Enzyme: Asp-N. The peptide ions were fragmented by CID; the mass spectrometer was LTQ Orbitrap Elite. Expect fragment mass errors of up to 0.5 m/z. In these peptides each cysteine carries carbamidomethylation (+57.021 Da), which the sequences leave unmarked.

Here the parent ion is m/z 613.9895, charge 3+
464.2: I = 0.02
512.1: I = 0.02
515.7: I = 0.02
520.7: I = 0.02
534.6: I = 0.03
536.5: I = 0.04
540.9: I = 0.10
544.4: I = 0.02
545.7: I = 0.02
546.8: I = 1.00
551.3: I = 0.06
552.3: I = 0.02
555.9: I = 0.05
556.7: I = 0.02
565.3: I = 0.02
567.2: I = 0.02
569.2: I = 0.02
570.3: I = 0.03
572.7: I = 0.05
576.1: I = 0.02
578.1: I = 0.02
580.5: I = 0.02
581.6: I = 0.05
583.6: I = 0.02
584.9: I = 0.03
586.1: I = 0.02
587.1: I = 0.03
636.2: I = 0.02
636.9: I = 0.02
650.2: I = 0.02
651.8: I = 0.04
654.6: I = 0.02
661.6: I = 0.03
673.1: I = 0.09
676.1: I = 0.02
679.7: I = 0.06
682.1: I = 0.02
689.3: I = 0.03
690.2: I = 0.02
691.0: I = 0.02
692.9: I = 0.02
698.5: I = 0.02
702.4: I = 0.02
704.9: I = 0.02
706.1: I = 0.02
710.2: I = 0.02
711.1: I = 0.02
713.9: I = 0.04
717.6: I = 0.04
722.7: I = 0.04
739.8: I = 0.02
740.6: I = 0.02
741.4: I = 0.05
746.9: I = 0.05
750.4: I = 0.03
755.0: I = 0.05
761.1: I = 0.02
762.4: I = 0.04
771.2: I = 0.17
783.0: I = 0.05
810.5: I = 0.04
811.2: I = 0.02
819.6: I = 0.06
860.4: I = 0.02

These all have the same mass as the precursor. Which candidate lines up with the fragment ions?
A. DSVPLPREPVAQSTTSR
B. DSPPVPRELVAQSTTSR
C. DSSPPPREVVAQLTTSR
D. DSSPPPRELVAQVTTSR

The answer is B. Compare the matched b and y ions: 10 for A, 12 for B, 7 for C and 8 for D.

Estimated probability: 99%
Peak assignments: y4 (464.2) | y15-H2O^3+ (540.9) | y5 (551.3) | y5 isotope (552.3) | y12^2+ (673.1) | y7 (750.4) | y14^2+ (771.2)